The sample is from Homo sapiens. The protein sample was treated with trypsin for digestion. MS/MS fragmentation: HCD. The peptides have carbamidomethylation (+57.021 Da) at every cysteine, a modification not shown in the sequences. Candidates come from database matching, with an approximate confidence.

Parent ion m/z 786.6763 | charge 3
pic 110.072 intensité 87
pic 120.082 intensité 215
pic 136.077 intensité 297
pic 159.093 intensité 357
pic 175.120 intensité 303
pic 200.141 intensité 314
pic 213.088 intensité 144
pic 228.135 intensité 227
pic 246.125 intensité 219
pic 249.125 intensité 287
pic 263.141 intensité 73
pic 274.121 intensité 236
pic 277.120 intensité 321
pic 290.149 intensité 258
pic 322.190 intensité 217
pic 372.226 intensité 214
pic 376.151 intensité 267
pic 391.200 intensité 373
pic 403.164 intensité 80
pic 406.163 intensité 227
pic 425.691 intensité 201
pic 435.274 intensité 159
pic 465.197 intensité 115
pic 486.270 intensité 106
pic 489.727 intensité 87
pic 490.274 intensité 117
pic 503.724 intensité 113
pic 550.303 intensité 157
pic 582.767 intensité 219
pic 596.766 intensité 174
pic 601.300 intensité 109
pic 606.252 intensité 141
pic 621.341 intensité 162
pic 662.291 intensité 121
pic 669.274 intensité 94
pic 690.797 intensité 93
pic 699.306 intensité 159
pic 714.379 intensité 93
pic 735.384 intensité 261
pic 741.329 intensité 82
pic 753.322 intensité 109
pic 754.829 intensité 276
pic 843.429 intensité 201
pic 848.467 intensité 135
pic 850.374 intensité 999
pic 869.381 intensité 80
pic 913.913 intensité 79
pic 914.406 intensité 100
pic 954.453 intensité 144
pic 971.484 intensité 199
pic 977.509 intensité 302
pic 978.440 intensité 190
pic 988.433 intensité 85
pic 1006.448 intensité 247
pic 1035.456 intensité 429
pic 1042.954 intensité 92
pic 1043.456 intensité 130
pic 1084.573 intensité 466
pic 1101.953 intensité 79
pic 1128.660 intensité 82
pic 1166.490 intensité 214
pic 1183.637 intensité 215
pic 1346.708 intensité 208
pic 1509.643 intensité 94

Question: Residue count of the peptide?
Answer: Peptide length = 19 residues.

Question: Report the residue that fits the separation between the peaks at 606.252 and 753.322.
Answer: For a gap of 147.070, the match is phenylalanine (F), with residue mass 147.068.

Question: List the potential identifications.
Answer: SWEEHVTHWMGQPFNSDDR (99%)

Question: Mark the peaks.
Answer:
- immonium H, 110.072
- immonium F, 120.082
- immonium W, 159.093
- y1, 175.120
- a2, 246.125
- b2, 274.121
- y2, 290.149
- b3, 403.164
- y7(2+), 425.691
- b8(2+), 503.724
- b9(2+), 596.766
- y5, 606.252
- b10(2+), 662.291
- b5, 669.274
- b11(2+), 690.797
- y6, 753.322
- b12(2+), 754.829
- y7, 850.374
- b7, 869.381
- y15(2+), 913.913
- y8, 978.440
- b8-18, 988.433
- b8, 1006.448
- y9, 1035.456
- y17(2+), 1042.954
- y17(2+) iso1, 1043.456
- y10, 1166.490

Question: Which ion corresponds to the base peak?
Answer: The ion y7 accounts for m/z 850.374: the last 7 residues (PFNSDDR), charge 1+.

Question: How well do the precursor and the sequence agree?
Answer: Theoretical m/z 786.6713; mass error +6.4 ppm.